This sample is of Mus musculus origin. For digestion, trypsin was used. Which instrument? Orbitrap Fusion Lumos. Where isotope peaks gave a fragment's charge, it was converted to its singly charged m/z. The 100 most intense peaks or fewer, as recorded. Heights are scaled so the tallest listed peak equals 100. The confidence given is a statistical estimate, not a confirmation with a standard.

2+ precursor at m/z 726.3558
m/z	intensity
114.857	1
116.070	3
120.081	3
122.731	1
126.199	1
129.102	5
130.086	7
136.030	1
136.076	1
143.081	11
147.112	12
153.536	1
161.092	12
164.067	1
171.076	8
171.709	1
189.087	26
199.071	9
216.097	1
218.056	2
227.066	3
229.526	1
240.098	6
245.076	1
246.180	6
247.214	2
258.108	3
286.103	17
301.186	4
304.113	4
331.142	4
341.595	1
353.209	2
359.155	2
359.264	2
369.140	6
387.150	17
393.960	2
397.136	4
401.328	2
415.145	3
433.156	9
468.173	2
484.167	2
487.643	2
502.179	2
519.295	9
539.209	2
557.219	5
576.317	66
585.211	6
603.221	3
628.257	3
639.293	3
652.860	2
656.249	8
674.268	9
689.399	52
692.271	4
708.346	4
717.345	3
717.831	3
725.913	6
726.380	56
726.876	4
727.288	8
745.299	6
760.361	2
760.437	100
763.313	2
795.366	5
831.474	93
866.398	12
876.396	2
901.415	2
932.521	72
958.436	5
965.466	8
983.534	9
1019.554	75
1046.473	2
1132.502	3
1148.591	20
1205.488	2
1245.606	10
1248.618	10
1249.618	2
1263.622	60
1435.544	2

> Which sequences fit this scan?
STS[Formyl]ESTAALGC[Carbamidomethyl]LVK
Match confidence: probable, 90%

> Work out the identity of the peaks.
* 129.102 = y1-H2O
* 130.086 = y1-NH3
* 143.081 = int. AA
* 147.112 = y1
* 161.092 = a2
* 171.076 = b2-H2O
* 189.087 = b2
* 227.066 = int. S[Formyl]E-H2O
* 245.076 = int. S[Formyl]E
* 246.180 = y2
* 286.103 = b3-H2O
* 304.113 = b3
* 331.142 = int. LGC[Carbamidomethyl]
* 359.264 = y3
* 415.145 = b4-H2O
* 433.156 = b4
* 502.179 = b5-H2O
* 519.295 = y4
* 576.317 = y5
* 603.221 = b6-H2O
* 674.268 = b7-H2O
* 689.399 = y6
* 692.271 = b7
* 717.345 = precursor-H2O++
* 745.299 = b8-H2O
* 760.437 = y7
* 763.313 = b8
* 831.474 = y8
* 876.396 = b9
* 932.521 = y9
* 1019.554 = y10
* 1148.591 = y11
* 1245.606 = y12-H2O
* 1263.622 = y12

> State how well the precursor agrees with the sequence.
Theoretical m/z = 726.3560, thus error = -0.2 ppm.

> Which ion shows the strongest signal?
The ion observed at m/z 760.437 is y7. It represents the last 7 residues (ALGCLVK), charge 1+.

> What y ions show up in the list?
y1, y2, y3, y4, y5, y6, y7, y8, y9, y10, y11 and y12.